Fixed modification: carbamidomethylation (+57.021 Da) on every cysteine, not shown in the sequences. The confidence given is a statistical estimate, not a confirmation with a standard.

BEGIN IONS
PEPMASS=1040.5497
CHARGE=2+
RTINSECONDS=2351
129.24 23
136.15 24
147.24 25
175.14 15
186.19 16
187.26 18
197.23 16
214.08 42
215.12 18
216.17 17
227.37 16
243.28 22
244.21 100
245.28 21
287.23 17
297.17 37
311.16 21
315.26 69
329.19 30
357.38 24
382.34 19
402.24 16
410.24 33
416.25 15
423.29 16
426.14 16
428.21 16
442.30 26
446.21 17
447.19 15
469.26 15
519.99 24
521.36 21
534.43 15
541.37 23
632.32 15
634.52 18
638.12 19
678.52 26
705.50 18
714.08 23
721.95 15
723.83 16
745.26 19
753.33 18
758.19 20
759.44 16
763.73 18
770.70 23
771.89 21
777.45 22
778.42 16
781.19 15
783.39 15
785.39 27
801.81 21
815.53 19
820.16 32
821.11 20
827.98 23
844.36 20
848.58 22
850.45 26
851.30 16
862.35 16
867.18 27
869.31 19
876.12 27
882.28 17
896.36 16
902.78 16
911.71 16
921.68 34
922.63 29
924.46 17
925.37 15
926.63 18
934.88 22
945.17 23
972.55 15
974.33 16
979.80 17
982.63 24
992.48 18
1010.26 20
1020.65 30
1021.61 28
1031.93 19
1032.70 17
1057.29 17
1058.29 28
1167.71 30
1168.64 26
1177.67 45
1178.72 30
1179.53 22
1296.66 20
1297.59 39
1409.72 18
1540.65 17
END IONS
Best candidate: VNTILNEEFVASKDYLPK [99%]
Mods: none
Chemical formula: C95H150N22O30
Mass error: -1.9 ppm
Matched intensity: 30%
Observed mass: 2079.085 Da
Assigned peaks: y1-H2O at 129.24, immonium Y at 136.15, y1 at 147.24, a2 at 186.19, b2-NH3 at 197.23, b2 at 214.08, y2 at 244.21, a3 at 287.23, b3-H2O at 297.17, b3 at 315.26, y3 at 357.38, b4-H2O at 410.24, b4 at 428.21, b5 at 541.37, y13++ at 770.70, y7 at 850.45, y7 13C at 851.30, y8 at 921.68, y9 at 1020.65, y10 at 1167.71, y10 13C at 1168.64, y11 at 1296.66

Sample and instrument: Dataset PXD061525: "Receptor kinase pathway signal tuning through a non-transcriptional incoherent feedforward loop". Organism: Arabidopsis thaliana. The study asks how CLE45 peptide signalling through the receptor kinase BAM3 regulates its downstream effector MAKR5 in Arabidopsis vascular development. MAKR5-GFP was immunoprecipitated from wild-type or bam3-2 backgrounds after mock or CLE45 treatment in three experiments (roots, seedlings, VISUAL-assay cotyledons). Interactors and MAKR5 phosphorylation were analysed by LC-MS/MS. Sample conditions: treatment: mock; material: seedlings; time: 2 h treatment; extract: anti-GFP immunoprecipitate, MAKR5 gel band 60-100 kDa. Proteins were proteolysed with trypsin. The mass spectrometer used for acquisition was Orbitrap Fusion. Fragment masses are of low resolution, good to about 0.5 m/z.